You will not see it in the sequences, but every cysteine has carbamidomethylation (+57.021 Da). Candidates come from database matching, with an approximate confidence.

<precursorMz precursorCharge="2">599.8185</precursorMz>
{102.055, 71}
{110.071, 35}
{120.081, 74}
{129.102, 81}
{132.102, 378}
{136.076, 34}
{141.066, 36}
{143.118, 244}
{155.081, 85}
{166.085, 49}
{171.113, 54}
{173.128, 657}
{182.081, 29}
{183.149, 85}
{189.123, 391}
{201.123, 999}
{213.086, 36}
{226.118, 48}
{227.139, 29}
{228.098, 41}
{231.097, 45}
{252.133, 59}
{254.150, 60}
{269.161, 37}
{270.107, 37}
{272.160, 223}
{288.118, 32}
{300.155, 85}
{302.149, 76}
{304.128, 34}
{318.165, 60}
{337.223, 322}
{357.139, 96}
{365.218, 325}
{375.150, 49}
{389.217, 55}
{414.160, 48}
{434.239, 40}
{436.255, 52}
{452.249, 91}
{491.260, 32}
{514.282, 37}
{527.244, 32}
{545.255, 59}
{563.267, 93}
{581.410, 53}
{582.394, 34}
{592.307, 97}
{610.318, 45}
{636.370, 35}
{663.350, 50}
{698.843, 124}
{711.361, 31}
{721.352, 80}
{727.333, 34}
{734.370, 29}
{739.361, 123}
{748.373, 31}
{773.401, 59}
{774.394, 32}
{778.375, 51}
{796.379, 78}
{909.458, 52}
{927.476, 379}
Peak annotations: {"132.102": "y1", "189.123": "y2", "318.165": "y3", "563.267": "y6", "773.401": "y8", "927.476": "y10", "201.123": "b2", "272.160": "b3", "636.370": "b7", "171.113": "y2-18", "300.155": "y3-18", "545.255": "y6-18", "909.458": "y10-18", "254.150": "b3-18", "173.128": "a2", "155.081": "PG internal", "213.086": "TE-18 internal", "226.118": "APG internal", "231.097": "TE internal", "252.133": "PGP internal", "270.107": "GTE-18 internal", "288.118": "GTE internal", "365.218": "PGPI internal", "375.150": "SGTE internal", "452.249": "PGPIS internal", "102.055": "immonium E"}
Sequence: SLAPGPISGTEGL (confident, 99%)
Mods: none
Elemental formula: C52H87N13O19
Precursor error: -1.4 ppm
Bond coverage: 7 of 12
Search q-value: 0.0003
Taxon: Homo sapiens
Termini: one end was not made by the enzyme

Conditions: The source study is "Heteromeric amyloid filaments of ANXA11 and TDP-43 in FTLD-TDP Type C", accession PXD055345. Source species: Homo sapiens. Digestion was done with chymotrypsin. Fragmentation was carried out by HCD, with Q Exactive Plus as the instrument.